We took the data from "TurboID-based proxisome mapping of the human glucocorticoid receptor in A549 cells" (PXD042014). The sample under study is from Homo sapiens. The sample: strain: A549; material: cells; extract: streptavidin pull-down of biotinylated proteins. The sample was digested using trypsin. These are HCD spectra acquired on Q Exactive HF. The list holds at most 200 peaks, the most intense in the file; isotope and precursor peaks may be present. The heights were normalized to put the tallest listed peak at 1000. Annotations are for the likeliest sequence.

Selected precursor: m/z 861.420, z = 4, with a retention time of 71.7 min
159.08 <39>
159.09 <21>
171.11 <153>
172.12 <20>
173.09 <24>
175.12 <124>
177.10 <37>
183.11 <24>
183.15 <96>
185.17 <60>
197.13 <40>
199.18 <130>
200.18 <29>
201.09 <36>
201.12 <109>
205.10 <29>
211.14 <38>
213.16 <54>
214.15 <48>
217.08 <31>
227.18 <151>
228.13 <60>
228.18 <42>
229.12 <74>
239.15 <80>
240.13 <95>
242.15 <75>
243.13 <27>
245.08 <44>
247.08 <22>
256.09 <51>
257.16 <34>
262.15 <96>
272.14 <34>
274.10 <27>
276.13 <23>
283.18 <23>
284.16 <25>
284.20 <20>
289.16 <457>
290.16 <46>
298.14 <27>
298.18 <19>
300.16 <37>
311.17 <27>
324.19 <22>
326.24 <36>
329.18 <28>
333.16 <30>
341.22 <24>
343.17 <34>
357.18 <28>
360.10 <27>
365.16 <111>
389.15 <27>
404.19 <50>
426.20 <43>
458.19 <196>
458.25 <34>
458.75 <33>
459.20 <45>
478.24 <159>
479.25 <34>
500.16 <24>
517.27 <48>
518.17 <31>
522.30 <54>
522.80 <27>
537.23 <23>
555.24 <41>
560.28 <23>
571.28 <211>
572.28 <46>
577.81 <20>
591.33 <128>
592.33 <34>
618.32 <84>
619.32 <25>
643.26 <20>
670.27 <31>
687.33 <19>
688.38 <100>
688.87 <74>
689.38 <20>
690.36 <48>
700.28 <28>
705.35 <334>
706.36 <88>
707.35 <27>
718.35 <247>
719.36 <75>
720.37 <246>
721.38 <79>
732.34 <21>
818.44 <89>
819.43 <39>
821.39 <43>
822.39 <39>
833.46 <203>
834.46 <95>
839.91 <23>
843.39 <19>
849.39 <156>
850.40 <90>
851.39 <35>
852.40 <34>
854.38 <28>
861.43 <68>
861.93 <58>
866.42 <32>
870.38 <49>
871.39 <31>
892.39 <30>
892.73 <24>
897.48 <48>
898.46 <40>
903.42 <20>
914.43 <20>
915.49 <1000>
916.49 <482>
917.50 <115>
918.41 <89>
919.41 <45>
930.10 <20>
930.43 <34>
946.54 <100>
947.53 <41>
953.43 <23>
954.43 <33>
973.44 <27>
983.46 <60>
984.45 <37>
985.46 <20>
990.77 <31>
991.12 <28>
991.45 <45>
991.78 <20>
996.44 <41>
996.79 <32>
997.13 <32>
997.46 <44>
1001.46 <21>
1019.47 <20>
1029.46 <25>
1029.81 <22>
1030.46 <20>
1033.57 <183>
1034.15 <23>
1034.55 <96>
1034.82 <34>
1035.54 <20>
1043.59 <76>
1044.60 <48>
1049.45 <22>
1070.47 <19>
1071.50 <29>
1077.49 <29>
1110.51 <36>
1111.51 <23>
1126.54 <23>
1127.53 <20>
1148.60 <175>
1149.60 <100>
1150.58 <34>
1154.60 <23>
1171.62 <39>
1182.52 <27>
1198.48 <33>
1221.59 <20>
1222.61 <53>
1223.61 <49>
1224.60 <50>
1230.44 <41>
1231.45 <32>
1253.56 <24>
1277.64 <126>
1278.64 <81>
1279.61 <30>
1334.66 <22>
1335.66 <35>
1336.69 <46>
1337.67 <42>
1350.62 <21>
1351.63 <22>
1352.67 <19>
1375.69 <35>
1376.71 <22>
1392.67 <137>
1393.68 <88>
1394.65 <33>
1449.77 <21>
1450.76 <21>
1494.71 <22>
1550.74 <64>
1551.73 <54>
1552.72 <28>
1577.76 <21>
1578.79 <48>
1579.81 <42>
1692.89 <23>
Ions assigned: EA-CO internal = 173.09, y1 = 175.12, GF-CO internal = 177.10, IS-H2O internal = 183.11, PI-CO internal = 183.15, LV-CO internal = 185.17, EA internal = 201.09, IS internal = 201.12, GF internal = 205.10, PI internal = 211.14, LV internal = 213.16, IQ-CO internal = 214.15, ED-CO internal = 217.08, DL internal = 229.12, IQ internal = 242.15, ED internal = 245.08, MD internal = 247.08, QK internal = 257.16, y2-NH3 = 272.14, FQ internal = 276.13, y2 = 289.16, y2 iso1 = 290.16, PIS internal = 298.18, VEA internal = 300.16, GFQ internal = 333.16, QLV internal = 341.22, b3 = 343.17, DIQ internal = 357.18, y3 = 404.19, b4 = 458.19, y8++ = 458.25, y8++ iso1 = 458.75, b4 iso1 = 459.20, y4 = 517.27, y9++ = 522.30, y9++ iso1 = 522.80, b5 = 571.28, b5 iso1 = 572.28, y10-NH3++ = 577.81, y5 = 618.32, y5 iso1 = 619.32, y6-H2O = 687.33, y12++ = 688.38, y12++ iso1 = 688.87, y6 = 705.35, y6 iso1 = 706.36, b6 = 718.35, b6 iso1 = 719.36, y7 = 818.44, a7 = 821.39, y29++++ = 822.39, b22+++ = 843.39, b7 = 849.39, b7 iso1 = 850.40, y8-H2O = 897.48, y8-NH3 = 898.46, y8 = 915.49, y8 iso1 = 916.49, y8 iso2 = 917.50, y27+++ = 1034.15, y9 = 1043.59, y9 iso1 = 1044.60, y10-NH3 = 1154.60, y10 = 1171.62, b10 = 1198.48, y27++ = 1550.74, b28++ = 1577.76
Best hit: RGEDLFMCMDIQLVEALCGFQKPISTLDNR (99%)
Elemental formula: C148H240N40O46S4
Monoisotopic mass: 3441.6553 Da
Intensity explained: 48%
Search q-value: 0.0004
Neutral mass: 3441.651 Da
Residues the ladder does not order: G2-E3, C8-D10, I11-C18, G19-F20
Likely also present: GLGTDEDSLIEIICSR (2+), giving b2 = 171.11, b3 = 228.13, y2 = 262.15, b4 = 329.18, y3 = 365.16, y4 = 478.24, y5 = 591.33, y6 = 720.37, y7 = 833.46, y8 = 946.54, y9 = 1033.57, y10 = 1148.60, y11 = 1277.64, y12 = 1392.67